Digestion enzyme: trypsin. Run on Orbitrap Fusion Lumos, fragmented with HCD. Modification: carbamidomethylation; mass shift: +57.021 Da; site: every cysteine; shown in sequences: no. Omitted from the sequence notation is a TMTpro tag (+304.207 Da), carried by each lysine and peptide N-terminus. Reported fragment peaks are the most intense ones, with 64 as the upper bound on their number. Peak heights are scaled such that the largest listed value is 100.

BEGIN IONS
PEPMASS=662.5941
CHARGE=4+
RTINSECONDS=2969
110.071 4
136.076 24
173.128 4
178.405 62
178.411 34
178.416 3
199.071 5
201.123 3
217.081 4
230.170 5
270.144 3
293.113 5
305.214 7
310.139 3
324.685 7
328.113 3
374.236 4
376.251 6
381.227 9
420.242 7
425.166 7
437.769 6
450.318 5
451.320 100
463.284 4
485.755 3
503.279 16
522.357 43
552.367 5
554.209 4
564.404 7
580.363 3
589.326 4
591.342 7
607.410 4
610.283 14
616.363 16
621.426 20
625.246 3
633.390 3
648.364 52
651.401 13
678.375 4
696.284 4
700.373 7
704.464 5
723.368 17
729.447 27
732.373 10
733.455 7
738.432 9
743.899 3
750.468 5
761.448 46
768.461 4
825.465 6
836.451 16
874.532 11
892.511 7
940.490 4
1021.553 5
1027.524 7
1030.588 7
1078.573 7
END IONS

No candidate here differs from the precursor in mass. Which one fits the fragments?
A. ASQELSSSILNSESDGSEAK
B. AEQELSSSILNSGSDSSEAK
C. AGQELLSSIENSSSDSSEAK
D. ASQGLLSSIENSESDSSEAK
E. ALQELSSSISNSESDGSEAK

Best fit: D
How many b and y ions match? 7 for A, 8 for B, 8 for C, 13 for D and 5 for E.

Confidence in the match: 99%
Fragment ions:
y1	451.320
b4	648.364
b5	761.448
y2	522.357
y3	651.401
b6	874.532
y4	738.432
intact tag	305.214
b3	591.342
a5	733.455
b8-H2O	1030.588
y7	1027.524
y5	825.465
b1	376.251
int(SE-H2O)	199.071
int(SE)	217.081
y6	940.490
int(LS-CO)	173.128
b2	463.284
y3-H2O	633.390
int(LS)	201.123